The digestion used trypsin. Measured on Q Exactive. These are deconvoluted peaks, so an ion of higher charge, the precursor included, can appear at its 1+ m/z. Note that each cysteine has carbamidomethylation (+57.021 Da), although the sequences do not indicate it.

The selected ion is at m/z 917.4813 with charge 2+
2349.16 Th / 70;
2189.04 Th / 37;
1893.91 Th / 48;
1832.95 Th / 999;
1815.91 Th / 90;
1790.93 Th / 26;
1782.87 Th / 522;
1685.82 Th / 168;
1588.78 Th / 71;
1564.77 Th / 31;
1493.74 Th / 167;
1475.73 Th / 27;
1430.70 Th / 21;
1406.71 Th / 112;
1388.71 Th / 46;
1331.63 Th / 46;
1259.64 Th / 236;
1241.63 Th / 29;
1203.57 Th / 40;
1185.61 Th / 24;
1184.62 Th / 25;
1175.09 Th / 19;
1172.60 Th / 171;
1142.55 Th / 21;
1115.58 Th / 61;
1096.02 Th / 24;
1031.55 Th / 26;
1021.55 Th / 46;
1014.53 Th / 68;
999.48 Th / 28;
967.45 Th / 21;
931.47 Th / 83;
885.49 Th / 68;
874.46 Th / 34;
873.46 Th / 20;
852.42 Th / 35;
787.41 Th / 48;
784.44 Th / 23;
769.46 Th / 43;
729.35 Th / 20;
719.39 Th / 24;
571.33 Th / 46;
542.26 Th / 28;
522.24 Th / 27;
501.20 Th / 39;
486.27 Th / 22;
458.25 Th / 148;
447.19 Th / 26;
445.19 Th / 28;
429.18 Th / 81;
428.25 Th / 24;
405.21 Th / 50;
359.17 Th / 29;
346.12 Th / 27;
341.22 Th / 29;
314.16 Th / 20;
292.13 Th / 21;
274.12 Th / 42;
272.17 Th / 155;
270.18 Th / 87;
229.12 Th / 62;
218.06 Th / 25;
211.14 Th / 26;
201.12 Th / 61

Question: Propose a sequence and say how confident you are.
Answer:
1) GVLASFSGTETNVIWPR, very strong

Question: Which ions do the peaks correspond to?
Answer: 270.18 = b(3), 272.17 = y(2), 274.12 = internal FSG-18, 292.13 = internal FSG, 341.22 = b(4), 428.25 = b(5), 458.25 = y(3), 571.33 = y(4), 784.44 = y(6), 885.49 = y(7), 1014.53 = y(8), 1115.58 = y(9), 1172.60 = y(10), 1241.63 = y(11)-18, 1259.64 = y(11), 1388.71 = y(12)-18, 1406.71 = y(12), 1475.73 = y(13)-18, 1493.74 = y(13), 1564.77 = y(14)

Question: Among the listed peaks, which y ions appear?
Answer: y2, y3, y4, y6, y7, y8, y9, y10, y11, y12, y13 and y14.

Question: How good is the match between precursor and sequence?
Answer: Referenced to the computed m/z of 917.4783, the error is +3.2 ppm.

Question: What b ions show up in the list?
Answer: b3, b4 and b5.

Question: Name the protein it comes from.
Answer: GTP:AMP phosphotransferase, mitochondrial (NEMVEDRAFT_v1g184404, A7S170), residues 178 to 194.